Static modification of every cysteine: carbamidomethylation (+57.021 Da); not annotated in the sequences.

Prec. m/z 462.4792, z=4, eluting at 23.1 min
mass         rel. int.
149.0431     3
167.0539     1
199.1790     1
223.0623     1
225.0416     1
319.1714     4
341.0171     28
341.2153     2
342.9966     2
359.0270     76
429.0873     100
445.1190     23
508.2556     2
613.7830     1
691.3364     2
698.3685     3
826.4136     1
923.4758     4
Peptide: LHEQLDEYKSDGISGR, 90%
Theoretical neutral mass: 1845.8857 Da
Matched intensity: 4%
Bond coverage: 4 of 15
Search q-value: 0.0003
From protein: LD07988p (Dmel\CG8578, Q9VXN3)
Location: 266-281
Order not fixed by the main ion series: L1-Q4, D6-K9, S10-I13, S14-R16
What each peak is: y3 (319.1714), b4 (508.2556), y11++ (613.7830), y7 (691.3364)

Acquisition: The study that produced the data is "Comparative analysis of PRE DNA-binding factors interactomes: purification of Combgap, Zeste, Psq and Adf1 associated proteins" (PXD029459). organism=Drosophila melanogaster. Recorded for this sample: strain: S2 cells; material: nuclear extract; extract: immunoprecipitation eluate. The sample was digested using trypsin. Instrument | Orbitrap Fusion Lumos.